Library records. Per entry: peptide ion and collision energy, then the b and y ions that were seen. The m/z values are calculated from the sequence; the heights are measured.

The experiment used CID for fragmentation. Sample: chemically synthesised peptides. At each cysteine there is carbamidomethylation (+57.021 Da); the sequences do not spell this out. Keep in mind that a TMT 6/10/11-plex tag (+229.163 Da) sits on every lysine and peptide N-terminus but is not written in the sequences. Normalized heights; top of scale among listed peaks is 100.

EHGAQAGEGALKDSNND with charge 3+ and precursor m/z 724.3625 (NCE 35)
248.09: 4 (y2)
277.15: 1 (b3²⁺)
312.67: 1 (b4²⁺)
359.21: 2 (b1)
376.70: 14 (b5²⁺)
412.22: 16 (b6²⁺)
440.73: 8 (b7²⁺)
449.16: 3 (y4)
496.27: 5 (b2)
505.25: 26 (b8²⁺)
517.77: 4 (y7²⁺)
533.76: 40 (b9²⁺)
564.19: 12 (y5)
569.28: 72 (b10²⁺)
581.80: 6 (y9²⁺)
624.33: 12 (b4)
625.82: 33 (b11²⁺)
646.32: 6 (y10²⁺)
674.83: 25 (y11²⁺)
710.35: 4 (y12²⁺)
752.39: 11 (b5)
804.45: 100 (b12²⁺)
823.43: 11 (b6)
838.41: 1 (y15²⁺)
861.96: 30 (b13²⁺)
880.45: 4 (b7)
905.48: 20 (b14²⁺)
906.94: 1 (y16²⁺)
921.45: 29 (y6)
962.50: 16 (b15²⁺)
1009.49: 7 (b8)
1034.53: 13 (y7)
1066.51: 2 (b9)
1105.57: 4 (y8)
1137.55: 4 (b10)
1162.59: 9 (y9)
1291.63: 1 (y10)
1348.65: 1 (y11)

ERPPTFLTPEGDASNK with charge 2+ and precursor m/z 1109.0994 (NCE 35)
359.21: 4 (b1)
376.28: 15 (y1)
490.32: 6 (y2)
515.31: 14 (b2)
577.35: 11 (y3)
630.84: 6 (y10²⁺)
648.39: 100 (y4)
699.38: 1 (b10²⁺)
727.90: 2 (b11²⁺)
763.41: 6 (y5)
785.41: 17 (b12²⁺)
803.42: 3 (y13²⁺)
810.47: 3 (b5)
820.44: 42 (y6)
820.93: 10 (b13²⁺)
851.95: 7 (y14²⁺)
864.44: 2 (b14²⁺)
921.47: 18 (b15²⁺)
930.00: 46 (y15²⁺)
949.48: 2 (y7)
957.54: 3 (b6)
1046.53: 51 (y8)
1070.62: 11 (b7)
1147.58: 11 (y9)
1171.67: 19 (b8)
1260.66: 5 (y10)
1268.72: 1 (b9)
1397.76: 38 (b10)
1407.73: 3 (y11)
1454.78: 3 (b11)
1508.78: 2 (y12)
1569.81: 97 (b12)
1605.83: 1 (y13)
1640.85: 4 (b13)
1702.88: 28 (y14)
1727.88: 2 (b14)
1841.92: 8 (b15)
1858.99: 3 (y15)

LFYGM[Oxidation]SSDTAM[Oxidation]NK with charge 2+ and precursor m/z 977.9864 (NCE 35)
490.32: 67 (b2)
653.39: 33 (b3)
809.44: 100 (y5)
1146.53: 100 (b8)

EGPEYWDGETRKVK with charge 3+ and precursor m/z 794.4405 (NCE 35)
359.21: 4 (b1)
376.28: 8 (y1)
416.23: 3 (b2)
416.80: 1 (y3²⁺)
475.34: 1 (y2)
513.29: 1 (b3)
545.38: 29 (y5²⁺)
609.90: 2 (y6²⁺)
638.41: 100 (y7²⁺)
642.33: 7 (b4)
695.92: 5 (y8²⁺)
775.36: 25 (b11²⁺)
805.39: 2 (b5)
832.60: 3 (y3)
870.50: 10 (y10²⁺)
935.02: 4 (y11²⁺)
953.99: 1 (b12²⁺)
983.54: 6 (y12²⁺)
991.47: 4 (b6)
1003.52: 8 (b13²⁺)
1012.05: 16 (y13²⁺)
1089.75: 1 (y5)
1106.50: 33 (b7)
1275.81: 3 (y7)
1292.56: 3 (b9)

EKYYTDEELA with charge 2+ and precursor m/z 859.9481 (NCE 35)
359.21: 1 (b1)
572.33: 3 (b5²⁺)
629.84: 62 (b6²⁺)
680.85: 3 (y9²⁺)
694.36: 25 (b7²⁺)
716.47: 2 (b2)
758.88: 100 (b8²⁺)
815.42: 56 (b9²⁺)
879.53: 1 (b3)
1042.60: 1 (b4)
1143.65: 1 (b5)
1258.67: 1 (b6)
1360.68: 2 (y9)
1516.76: 2 (b8)

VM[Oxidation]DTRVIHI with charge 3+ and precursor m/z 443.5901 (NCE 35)
269.16: 3 (y2)
369.73: 100 (y6²⁺)
382.24: 2 (y3)
474.26: 1 (b6²⁺)
530.80: 14 (b7²⁺)
591.30: 53 (b3)
599.33: 38 (b8²⁺)

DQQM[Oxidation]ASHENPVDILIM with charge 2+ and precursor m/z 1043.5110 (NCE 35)
345.20: 3 (b1)
586.76: 3 (b8²⁺)
601.31: 1 (b3)
634.32: 2 (y11²⁺)
643.79: 14 (b9²⁺)
692.31: 4 (b10²⁺)
741.85: 12 (b11²⁺)
748.35: 2 (b4)
799.36: 92 (b12²⁺)
819.39: 3 (b5)
855.90: 76 (b13²⁺)
871.42: 1 (y15²⁺)
906.42: 4 (b6)
912.44: 100 (b14²⁺)
914.50: 1 (y8)
968.99: 56 (b15²⁺)
1172.52: 7 (b8)
1180.60: 1 (y10)
1286.56: 12 (b9)
1482.68: 1 (b11)
1597.71: 1 (b12)

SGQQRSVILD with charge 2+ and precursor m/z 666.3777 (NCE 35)
247.13: 2 (y2)
317.20: 3 (b1)
374.22: 1 (b2)
393.72: 12 (b5²⁺)
437.24: 10 (b6²⁺)
486.77: 32 (b7²⁺)
502.28: 5 (b3)
543.32: 93 (b8²⁺)
599.86: 100 (b9²⁺)
630.34: 7 (b4)
702.41: 3 (y6)
786.44: 3 (b5)
830.47: 2 (y7)
972.54: 5 (b7)
1015.55: 7 (y9)
1085.63: 10 (b8)

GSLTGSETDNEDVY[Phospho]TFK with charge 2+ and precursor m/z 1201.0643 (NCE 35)
374.22: 4 (b2)
376.28: 21 (y1)
487.31: 10 (b3)
523.34: 11 (y2)
588.36: 14 (b4)
624.39: 18 (y3)
645.38: 8 (b5)
720.32: 1 (y9²⁺)
732.41: 10 (b6)
770.84: 4 (y10²⁺)
835.36: 1 (y11²⁺)
861.45: 23 (b7)
867.42: 28 (y4)
878.88: 4 (y12²⁺)
907.39: 3 (y13²⁺)
957.91: 3 (y14²⁺)
962.50: 9 (b8)
966.49: 65 (y5)
1014.46: 4 (y15²⁺)
1057.97: 4 (y16²⁺)
1077.53: 100 (b9)
1081.52: 29 (y6)
1191.57: 18 (b10)
1210.56: 2 (y7)
1320.61: 23 (b11)
1324.60: 72 (y8)
1435.64: 48 (b12)
1439.63: 10 (y9)
1534.71: 16 (b13)
1540.68: 15 (y10)
1669.72: 1 (y11)
1756.75: 4 (y12)
1777.74: 5 (b14)
1813.77: 10 (y13)
1878.78: 1 (b15)
1914.82: 8 (y14)